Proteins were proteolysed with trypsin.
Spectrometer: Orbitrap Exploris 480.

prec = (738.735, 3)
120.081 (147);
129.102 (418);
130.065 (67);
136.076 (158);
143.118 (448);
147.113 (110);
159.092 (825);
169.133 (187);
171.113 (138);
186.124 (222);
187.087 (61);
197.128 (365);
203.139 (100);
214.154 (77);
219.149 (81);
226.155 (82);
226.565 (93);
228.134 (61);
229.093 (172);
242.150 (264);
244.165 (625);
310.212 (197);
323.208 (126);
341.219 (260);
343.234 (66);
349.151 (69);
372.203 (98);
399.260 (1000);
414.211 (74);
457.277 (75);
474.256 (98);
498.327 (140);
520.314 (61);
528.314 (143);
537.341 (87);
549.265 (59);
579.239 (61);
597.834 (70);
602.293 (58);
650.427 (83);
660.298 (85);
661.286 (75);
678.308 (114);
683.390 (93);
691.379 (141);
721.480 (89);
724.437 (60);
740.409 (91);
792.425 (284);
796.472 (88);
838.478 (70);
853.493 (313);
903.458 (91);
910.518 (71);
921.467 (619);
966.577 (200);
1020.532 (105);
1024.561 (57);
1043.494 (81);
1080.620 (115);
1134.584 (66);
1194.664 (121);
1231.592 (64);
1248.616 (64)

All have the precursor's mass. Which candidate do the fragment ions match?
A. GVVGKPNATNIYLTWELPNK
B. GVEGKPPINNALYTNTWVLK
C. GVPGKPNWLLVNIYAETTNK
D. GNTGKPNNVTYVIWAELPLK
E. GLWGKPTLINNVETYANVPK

Answer: E, GLWGKPTLINNVETYANVPK. Tally of matched b and y ions: 1 for A, 2 for B, 1 for C, 1 for D and 19 for E.

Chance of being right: 0.99
Peak labels: {"129.10": "y1-H2O+", "136.08": "Imm-Y", "143.12": "a2+", "147.11": "y1+", "159.09": "Imm-W", "169.13": "int(VP-CO)", "171.11": "b2+", "186.12": "int(GK)", "197.13": "int(VP)", "226.16": "y2-H2O+", "228.13": "int(IN)", "229.09": "int(NN)", "244.17": "y2+", "341.22": "int(LIN)", "343.23": "y3+", "349.15": "int(YAN)", "372.20": "int(WGK)", "414.21": "b4+", "457.28": "y4+", "528.31": "y5+", "597.83": "b11++", "691.38": "y6+", "740.41": "b7+", "792.43": "y7+", "853.49": "b8+", "903.46": "y8-H2O+", "921.47": "y8+", "966.58": "b9+", "1020.53": "y9+", "1080.62": "b10+", "1134.58": "y10+", "1194.66": "b11+", "1231.59": "y11-NH3+", "1248.62": "y11+"}